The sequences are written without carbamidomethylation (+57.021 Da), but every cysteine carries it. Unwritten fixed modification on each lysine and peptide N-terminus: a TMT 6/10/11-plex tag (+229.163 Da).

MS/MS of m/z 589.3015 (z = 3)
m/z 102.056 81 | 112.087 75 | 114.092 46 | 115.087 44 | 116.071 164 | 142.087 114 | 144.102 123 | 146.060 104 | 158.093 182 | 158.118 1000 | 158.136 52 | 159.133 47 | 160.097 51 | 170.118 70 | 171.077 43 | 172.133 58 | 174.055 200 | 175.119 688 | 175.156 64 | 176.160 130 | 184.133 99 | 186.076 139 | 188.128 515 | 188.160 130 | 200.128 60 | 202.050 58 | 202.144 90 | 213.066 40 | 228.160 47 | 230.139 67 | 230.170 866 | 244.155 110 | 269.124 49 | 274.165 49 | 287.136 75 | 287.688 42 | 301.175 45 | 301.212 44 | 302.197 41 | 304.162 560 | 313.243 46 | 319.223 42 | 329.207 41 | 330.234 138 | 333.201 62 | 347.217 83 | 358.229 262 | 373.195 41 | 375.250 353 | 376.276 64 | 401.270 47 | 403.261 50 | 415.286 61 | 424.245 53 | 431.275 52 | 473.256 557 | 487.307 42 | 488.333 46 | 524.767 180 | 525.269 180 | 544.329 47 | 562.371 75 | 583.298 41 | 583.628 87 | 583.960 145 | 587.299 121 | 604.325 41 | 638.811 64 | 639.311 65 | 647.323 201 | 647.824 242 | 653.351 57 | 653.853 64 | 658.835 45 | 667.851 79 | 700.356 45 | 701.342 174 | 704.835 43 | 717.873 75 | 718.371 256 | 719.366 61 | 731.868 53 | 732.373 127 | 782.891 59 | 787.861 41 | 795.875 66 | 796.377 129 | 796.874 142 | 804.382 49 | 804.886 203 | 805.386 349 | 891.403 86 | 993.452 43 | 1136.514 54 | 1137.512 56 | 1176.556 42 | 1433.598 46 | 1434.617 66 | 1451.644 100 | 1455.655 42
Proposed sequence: QDNNW(diox)GKEER [0.90]
Elemental formula: C68[13C]8H118N20[15N]2O26
Calculated mass: 1764.8797 Da
Matched intensity: 41%
Protein match: Galectin-3 (Lgals3, P16110)
Taxon: Mus musculus
Observed mass: 1764.883 Da
Stretches of unproven order: G6-E8
Fragment ions:
m/z 102.06: imm. E
m/z 112.09: imm. R-NH3
m/z 158.09: y1-NH3
m/z 175.12: y1
m/z 230.17: cleaved tag
m/z 287.14: y2-NH3
m/z 304.16: y2
m/z 330.23: a1
m/z 358.23: b1
m/z 424.25: y5^2+
m/z 473.26: b2
m/z 524.77: y6-NH3^2+
m/z 525.27: y6-NH3^2+ M+1
m/z 544.33: int. GKE
m/z 583.30: p-H2O^3+
m/z 583.63: p-NH3^3+
m/z 583.96: p-NH3^3+ M+1
m/z 587.30: b3
m/z 638.81: y8-NH3^2+
m/z 639.31: y8-NH3^2+ M+1
m/z 647.32: y8^2+
m/z 647.82: y8^2+ M+1
m/z 658.84: b7-NH3^2+
m/z 701.34: b4
m/z 704.84: y9^2+
m/z 731.87: b8^2+

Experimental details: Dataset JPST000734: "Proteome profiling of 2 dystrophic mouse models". The material is from Mus musculus. Sample conditions: strain: C57BL/6 background; material: tibialis anterior muscle; health: mixed: healthy and Duchenne muscular dystrophy models; time: 16 weeks of age; multiplexed genotypes: wild type, mdx, mdx52 (3 mice each); fraction: IEF fraction 61. Proteins were digested with trypsin. Tandem mass spectra were obtained on Q Exactive by means of HCD fragmentation.